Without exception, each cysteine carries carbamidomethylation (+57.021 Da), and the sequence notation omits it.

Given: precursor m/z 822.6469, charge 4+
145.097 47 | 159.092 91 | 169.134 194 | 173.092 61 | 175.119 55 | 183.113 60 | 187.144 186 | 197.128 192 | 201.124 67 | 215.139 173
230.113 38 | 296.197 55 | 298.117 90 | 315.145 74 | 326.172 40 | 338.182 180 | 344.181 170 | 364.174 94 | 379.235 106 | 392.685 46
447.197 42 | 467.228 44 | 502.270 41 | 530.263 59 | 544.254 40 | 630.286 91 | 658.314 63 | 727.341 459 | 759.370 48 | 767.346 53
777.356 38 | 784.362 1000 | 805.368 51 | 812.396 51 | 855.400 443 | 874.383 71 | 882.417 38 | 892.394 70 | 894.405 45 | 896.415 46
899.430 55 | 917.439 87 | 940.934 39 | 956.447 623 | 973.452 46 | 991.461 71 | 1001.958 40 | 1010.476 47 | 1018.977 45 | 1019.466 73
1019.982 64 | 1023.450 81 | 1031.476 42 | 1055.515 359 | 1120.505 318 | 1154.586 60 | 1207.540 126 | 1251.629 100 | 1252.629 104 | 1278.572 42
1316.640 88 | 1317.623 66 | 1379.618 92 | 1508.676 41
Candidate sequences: {"TLEWQTASPPPHDNFSVEPVVTAGPYEYR": "99%"}
Elemental formula: C150H215N37O47
Precursor mass error: +0.4 ppm
Precursor neutral mass: 3286.558 Da
Fragment matches: 145.097 internal TA-CO, 159.092 imm. W, 173.092 internal TA, 175.119 y1, 183.113 internal VT-H2O, 187.144 a2, 197.128 b2-H2O, 201.124 internal VT, 215.139 b2, 230.113 internal QT, 296.197 internal PVV, 315.145 internal WQ, 326.172 b3-H2O, 338.182 y2, 344.181 b3, 364.174 y5++, 392.685 y6++, 447.197 internal PPHD, 467.228 y3, 502.270 a4, 530.263 b4, 544.254 internal PPPHD, 630.286 y4, 658.314 b5, 727.341 y5, 759.370 b6, 784.362 y6, 812.396 b7-H2O, 855.400 y7, 899.430 b8-H2O, 917.439 b8, 956.447 y8, 1018.977 b18++, 1031.476 y18-H2O++, 1055.515 y9, 1154.586 y10, 1251.629 y11, 1252.629 y11 iso1

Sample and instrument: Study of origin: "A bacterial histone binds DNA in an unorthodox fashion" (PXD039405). Conditions of this sample: organism: Bdellovibrio bacteriovorus; material: cells; extract: whole cell extract; method: Q Exactive, HCD, 120 min gradient. Digestion protease: trypsin. Fragmentation was done with HCD.